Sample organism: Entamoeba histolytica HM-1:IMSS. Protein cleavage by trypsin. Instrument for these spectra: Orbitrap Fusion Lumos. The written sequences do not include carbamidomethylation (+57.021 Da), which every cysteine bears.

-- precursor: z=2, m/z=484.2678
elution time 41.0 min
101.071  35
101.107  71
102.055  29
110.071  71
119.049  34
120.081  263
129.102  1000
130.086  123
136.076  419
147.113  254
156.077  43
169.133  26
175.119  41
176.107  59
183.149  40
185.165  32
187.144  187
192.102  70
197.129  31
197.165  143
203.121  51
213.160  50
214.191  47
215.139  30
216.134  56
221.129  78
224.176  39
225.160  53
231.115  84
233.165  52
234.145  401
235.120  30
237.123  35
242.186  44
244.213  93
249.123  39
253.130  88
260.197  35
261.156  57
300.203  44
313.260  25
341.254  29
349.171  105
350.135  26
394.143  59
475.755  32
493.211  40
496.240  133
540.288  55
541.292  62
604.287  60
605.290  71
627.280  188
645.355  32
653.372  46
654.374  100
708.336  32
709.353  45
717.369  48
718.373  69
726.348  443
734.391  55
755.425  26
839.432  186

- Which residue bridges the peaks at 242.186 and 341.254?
  Observed difference: 99.068. Matching residue: valine (V). Residue mass: 99.068.

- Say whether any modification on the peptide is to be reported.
  No, there is none to report.

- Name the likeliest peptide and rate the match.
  {"KIVMFDSK": "very high, 99%"}

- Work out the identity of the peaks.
  a1 (101.107) | immonium F (120.081) | y1-H2O (129.102) | y1-NH3 (130.086) | y1 (147.113) | internal IV-CO (185.165) | internal VM-CO (203.121) | internal IV (213.160) | a2 (214.191) | y2-H2O (216.134) | b2-H2O (224.176) | b2-NH3 (225.160) | internal VM (231.115) | y2 (234.145) | b2 (242.186) | a3 (313.260) | b3 (341.254) | y3 (349.171) | internal FDS (350.135) | internal MFD (394.143) | p-NH3 2+ (475.755) | internal VMFD (493.211) | y4 (496.240) | y5 (627.280) | y6-H2O (708.336) | b6-NH3 (717.369) | y6 (726.348) | b6 (734.391) | y7 (839.432)

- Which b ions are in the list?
  b2, b3 and b6.

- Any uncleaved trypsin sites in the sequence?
  No cut occurred after K1, so the count is 1.